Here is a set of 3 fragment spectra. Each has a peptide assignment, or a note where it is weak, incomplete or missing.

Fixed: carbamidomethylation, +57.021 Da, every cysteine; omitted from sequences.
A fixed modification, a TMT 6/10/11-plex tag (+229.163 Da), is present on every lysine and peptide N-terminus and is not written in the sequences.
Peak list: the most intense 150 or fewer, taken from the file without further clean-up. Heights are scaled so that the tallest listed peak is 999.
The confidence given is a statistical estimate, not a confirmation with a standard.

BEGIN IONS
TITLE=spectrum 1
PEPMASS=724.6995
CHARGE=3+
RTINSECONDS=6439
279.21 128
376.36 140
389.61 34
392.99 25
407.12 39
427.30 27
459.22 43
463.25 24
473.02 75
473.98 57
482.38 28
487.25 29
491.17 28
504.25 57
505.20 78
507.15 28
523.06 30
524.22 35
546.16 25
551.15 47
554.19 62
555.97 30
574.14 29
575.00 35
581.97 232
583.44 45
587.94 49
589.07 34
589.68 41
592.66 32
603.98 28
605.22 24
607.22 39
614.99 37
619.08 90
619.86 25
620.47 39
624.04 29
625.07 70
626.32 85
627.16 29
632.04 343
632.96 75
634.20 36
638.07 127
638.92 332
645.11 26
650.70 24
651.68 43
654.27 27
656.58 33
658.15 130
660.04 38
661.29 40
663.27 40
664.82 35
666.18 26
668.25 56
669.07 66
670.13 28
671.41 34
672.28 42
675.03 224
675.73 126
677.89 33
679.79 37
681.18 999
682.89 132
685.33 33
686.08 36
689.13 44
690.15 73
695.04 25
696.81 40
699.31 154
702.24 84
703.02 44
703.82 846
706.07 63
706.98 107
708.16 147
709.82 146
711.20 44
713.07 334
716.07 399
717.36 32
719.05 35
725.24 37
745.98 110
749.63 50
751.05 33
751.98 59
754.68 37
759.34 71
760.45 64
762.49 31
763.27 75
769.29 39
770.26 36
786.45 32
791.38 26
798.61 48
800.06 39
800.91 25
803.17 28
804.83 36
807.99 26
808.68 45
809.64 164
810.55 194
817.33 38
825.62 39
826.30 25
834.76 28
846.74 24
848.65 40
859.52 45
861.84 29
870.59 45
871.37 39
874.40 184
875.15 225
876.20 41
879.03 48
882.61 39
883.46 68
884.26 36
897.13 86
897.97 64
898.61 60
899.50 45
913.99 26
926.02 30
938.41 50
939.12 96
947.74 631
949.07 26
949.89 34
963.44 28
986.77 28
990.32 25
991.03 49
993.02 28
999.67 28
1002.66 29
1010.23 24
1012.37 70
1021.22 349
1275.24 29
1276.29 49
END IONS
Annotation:
279.21	y2
769.29	y6
963.44	b6
581.97	b8^2+
947.74	b14^2+
1021.22	b15^2+
874.40	b13-H2O^2+
702.24	b4 or b10^2+
Proposed peptide: TELETCQAIQNTFQFL, probability 0.90
Share of listed intensity explained: 14%
Cleavages seen: 5 of 15
Protein match: F-BAR and double SH3 domains protein 2 (Fchsd2, Q3USJ8)
Order not fixed by the main ion series: T1-C6, Q7-A8, I9-Q10, N11-Q14

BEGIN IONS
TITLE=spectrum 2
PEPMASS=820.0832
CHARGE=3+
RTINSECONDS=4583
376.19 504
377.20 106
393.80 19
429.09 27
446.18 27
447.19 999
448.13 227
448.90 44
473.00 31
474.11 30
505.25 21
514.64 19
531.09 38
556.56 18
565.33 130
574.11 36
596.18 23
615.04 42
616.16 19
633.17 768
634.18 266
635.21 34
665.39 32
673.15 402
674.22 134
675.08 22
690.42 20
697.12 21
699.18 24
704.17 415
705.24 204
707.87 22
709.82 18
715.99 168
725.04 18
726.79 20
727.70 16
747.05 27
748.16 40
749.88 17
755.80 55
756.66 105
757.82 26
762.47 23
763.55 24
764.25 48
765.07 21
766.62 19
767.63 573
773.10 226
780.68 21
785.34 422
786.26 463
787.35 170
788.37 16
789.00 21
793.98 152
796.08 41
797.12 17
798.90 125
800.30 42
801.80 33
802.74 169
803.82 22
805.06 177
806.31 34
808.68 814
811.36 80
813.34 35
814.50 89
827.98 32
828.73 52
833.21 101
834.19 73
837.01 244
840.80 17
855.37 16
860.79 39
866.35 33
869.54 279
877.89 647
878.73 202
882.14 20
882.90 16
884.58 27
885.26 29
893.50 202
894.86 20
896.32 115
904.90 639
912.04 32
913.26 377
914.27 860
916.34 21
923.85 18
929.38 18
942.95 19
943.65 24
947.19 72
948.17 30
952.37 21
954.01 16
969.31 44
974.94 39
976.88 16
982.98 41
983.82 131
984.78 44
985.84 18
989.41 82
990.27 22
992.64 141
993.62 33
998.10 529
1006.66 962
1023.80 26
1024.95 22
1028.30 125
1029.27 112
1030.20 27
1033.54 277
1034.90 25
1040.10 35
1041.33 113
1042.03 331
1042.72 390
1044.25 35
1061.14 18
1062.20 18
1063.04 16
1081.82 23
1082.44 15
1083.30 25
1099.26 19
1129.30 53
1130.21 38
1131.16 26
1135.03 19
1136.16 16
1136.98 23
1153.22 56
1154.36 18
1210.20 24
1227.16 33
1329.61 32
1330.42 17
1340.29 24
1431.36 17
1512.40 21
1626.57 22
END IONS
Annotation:
376.19	y1
447.19	y2
633.17	y3
704.17	y4
833.21	y5
947.19	y6
715.99	y11^2+
773.10	y12^2+
837.01	y13^2+
893.50	y14^2+
473.00	b2
574.11	b3
673.15	b4
786.26	b5
914.27	b6
1028.30	b7
1129.30	b8
565.33	b8^2+
756.66	b12^2+
877.89	b14^2+
913.26	b15^2+
1006.66	b16^2+
1042.03	b17^2+
896.32	b6-H2O
377.20	y1 13C
448.13	y2 13C
634.18	y3 13C
674.22	b4 13C
705.24	y4 13C
787.35	b5 13C
948.17	y6 13C
1130.21	b8 13C
Proposed peptide: DQTVIQNTD[-18.0106]GNNNEAWAK, probability 0.80; alternatively DQTVIQNT[-18.0106]DGNNNEAWAK, probability 0.05
Same sequence; the site is what is uncertain.
Protein match: Serotransferrin (TF, Q29443)

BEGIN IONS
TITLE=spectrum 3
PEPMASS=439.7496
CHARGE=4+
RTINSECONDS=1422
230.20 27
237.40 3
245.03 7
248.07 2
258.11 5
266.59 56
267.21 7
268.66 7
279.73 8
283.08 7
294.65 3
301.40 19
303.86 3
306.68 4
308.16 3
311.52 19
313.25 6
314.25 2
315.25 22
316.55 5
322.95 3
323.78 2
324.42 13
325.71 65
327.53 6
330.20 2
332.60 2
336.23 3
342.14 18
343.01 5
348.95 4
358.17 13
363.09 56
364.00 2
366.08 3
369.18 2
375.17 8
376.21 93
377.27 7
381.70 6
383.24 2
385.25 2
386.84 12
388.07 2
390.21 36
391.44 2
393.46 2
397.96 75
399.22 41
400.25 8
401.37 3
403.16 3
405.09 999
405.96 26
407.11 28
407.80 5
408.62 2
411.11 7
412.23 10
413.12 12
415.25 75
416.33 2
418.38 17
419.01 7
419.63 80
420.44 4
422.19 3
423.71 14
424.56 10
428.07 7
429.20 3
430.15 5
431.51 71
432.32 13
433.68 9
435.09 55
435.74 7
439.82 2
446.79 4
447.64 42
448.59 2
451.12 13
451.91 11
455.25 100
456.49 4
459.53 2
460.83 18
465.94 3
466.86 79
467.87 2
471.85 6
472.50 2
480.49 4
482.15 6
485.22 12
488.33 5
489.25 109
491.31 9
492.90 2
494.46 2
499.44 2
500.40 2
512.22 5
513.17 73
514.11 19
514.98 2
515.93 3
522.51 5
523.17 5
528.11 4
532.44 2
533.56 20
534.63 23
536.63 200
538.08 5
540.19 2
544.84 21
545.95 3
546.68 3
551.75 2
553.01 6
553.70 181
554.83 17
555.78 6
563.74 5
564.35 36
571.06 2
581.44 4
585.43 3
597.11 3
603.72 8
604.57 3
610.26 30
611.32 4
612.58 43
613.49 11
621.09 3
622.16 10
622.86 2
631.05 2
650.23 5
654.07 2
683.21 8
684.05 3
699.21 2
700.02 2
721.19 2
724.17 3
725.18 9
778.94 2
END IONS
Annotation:
376.21	y1
489.25	y6^2+
553.70	y7^2+
325.71	b4^2+
390.21	b5^2+
315.25	a1
455.25	b10-H2O^3+ or b10-NH3^3+
377.27	y1 13C
Proposed peptide: LGIHEDSQN[+0.9840]RK, probability 0.85
Share of listed intensity explained: 18%
Cleavages seen: 3 of 10
Protein match: Heat shock protein HSP 90-alpha (Hsp90aa1, P07901)
Order not fixed by the main ion series: L1-H4, D6-R10

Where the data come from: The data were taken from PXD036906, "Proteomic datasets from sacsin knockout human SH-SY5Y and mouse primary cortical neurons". Sample origin: Mus musculus. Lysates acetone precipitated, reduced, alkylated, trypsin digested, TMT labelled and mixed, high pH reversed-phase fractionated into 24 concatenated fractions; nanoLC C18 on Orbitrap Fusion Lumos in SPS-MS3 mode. Cleavage enzyme: trypsin. Tandem mass spectra were obtained by CID. Fragment m/z values are accurate only to about 0.5.